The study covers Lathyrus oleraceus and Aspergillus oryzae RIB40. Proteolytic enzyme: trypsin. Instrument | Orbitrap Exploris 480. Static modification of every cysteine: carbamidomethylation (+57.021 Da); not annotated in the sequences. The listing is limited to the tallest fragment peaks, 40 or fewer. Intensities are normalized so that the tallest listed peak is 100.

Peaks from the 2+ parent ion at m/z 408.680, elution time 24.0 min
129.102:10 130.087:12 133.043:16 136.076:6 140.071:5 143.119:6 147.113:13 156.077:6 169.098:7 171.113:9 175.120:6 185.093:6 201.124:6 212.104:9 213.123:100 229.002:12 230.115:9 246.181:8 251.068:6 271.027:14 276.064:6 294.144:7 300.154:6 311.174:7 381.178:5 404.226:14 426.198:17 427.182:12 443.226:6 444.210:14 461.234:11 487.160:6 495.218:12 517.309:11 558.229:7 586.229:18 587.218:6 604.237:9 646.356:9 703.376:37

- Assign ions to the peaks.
  y2 +PP = 213.123; b2 +QT = 230.115; b4 +VD = 444.210; b5 +C = 604.237; b2-H2O = 212.104; b3-H2O = 311.174; b4-H2O = 426.198; b4-NH3 = 427.182; b5-H2O = 586.229; b5-NH3 = 587.218; internal TV = 201.124; internal DC = 276.064; imm(C(cam)) = 133.043

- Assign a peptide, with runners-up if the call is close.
  QTVDCPP
Estimated probability: 85%
Next best: nothing close

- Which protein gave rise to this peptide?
  DNA, SC005 (AO090005000386, Q2USK9, Aspergillus oryzae), residues 278 to 284.

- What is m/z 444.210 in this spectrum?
  You are looking at b4 at m/z 444.210, which corresponds to the first 4 residues (QTVD), charge 1+.